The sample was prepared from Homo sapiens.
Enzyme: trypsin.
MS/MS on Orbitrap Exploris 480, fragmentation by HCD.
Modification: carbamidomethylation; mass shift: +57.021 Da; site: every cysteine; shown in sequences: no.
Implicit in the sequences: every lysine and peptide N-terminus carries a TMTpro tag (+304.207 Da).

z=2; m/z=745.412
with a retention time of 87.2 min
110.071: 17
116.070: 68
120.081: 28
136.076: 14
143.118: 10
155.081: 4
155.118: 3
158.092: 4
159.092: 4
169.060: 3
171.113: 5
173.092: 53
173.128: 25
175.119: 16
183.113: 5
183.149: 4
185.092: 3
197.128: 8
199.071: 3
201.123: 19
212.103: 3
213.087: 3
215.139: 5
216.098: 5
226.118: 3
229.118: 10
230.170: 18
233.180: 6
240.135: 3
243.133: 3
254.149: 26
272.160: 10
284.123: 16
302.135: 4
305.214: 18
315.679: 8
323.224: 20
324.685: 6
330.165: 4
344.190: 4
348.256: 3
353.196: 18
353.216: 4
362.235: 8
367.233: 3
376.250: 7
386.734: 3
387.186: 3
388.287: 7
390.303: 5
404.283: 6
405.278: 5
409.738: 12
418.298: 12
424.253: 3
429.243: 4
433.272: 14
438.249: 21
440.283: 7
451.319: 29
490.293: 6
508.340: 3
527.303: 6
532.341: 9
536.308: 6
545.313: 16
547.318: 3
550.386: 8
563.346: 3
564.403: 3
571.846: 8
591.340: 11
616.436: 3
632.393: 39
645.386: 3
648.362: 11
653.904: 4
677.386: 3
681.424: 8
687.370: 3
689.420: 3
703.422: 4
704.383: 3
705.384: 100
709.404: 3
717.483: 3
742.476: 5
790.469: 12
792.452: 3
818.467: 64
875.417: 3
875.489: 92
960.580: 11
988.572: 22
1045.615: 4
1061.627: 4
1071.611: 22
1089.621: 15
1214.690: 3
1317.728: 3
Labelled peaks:
y1 +P	116.070
y2 +G	173.092
y3 +E	302.135
b1 +G	362.235
b2 +A	433.272
b3 +G	490.293
b4 +T	591.340
b5 +G	648.362
b6 +G	705.384
b7 +L	818.467
b8 +G	875.489
b9 +L	988.572
b10 +T	1089.621
b12 +VE	1317.728
y2-H2O	155.081
y3-H2O	284.123
b6-H2O	687.370
b10-H2O	1071.611
a2	405.278
a4	563.346
a6	677.386
a7	790.469
a9	960.580
a10	1061.627
internal GL-CO	143.118
internal GL	171.113
internal TV-CO	173.128
internal TV-H2O	183.113
internal LT-H2O	197.128
internal TV	201.123
internal LT	215.139
internal GTG	216.098
internal VE	229.118
internal GLT-H2O	254.149
internal GLT	272.160
internal TVE	330.165
internal TVEG	387.186
whole tag	305.214
Top candidate: GAGTGGLGLTVEGP
Estimated confidence: secure
Could also be: none found
Modified residues: only the fixed ones
Formula: C58[13C]7H109N15[15N]2O22
Intensity explained: 60%
Neutral mass: 1488.809 Da
Peptide ends: one end was not made by the enzyme